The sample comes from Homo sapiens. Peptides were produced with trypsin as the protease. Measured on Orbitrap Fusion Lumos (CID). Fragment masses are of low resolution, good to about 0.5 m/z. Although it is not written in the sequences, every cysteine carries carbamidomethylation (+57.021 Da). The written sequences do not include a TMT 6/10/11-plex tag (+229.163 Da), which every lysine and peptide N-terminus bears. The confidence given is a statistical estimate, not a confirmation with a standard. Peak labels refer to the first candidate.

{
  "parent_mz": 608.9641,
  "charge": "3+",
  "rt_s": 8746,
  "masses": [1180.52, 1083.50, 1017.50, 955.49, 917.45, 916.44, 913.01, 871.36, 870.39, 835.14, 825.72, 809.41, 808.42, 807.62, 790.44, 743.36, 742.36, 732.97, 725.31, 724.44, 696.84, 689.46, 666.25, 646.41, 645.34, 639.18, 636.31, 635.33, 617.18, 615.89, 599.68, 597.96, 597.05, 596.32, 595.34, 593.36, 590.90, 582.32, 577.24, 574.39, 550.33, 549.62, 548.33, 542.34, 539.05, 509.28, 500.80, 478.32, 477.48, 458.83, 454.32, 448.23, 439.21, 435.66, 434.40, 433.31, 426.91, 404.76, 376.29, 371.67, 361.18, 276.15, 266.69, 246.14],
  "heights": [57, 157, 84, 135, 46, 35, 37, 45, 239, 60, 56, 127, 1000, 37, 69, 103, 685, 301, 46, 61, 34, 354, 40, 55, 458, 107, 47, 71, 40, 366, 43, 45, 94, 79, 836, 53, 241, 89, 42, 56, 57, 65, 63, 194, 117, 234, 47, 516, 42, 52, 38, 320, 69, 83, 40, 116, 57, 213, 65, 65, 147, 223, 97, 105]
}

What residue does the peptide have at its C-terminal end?
R (arginine).

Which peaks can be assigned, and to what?
y2 at 246.14, y3 at 361.18, y6++ at 371.67, b5++ at 404.76, y7++ at 435.66, y4 at 448.23, b6++ at 478.32, y8++ at 509.28, b7++ at 542.34, b3 at 574.39, y5-H2O at 577.24, y9++ at 590.90, y5 at 595.34, y5 isotope at 596.32, b8++ at 615.89, b4 at 645.34, b4 isotope at 646.41, b9++ at 689.46, b10++ at 732.97, y6 at 742.36, y6 isotope at 743.36, b5 at 808.42, b5 isotope at 809.41, y7 at 870.39, y7 isotope at 871.36, b6 at 955.49, y8 at 1017.50, b7 at 1083.50, y9 at 1180.52

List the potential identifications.
- ENTAYFQFFSDAR (0.99)

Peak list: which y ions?
y2, y3, y4, y5, y6, y7, y8 and y9.

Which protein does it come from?
Microtubule-actin cross-linking factor 1, isoforms 1/2/3/4/5 (MACF1, Q9UPN3), residues 784 to 796.

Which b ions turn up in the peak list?
b3, b4, b5, b6, b7, b8, b9 and b10.

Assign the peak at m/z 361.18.
m/z 361.18 represents y3, namely the last 3 residues (DAR), charge 1+.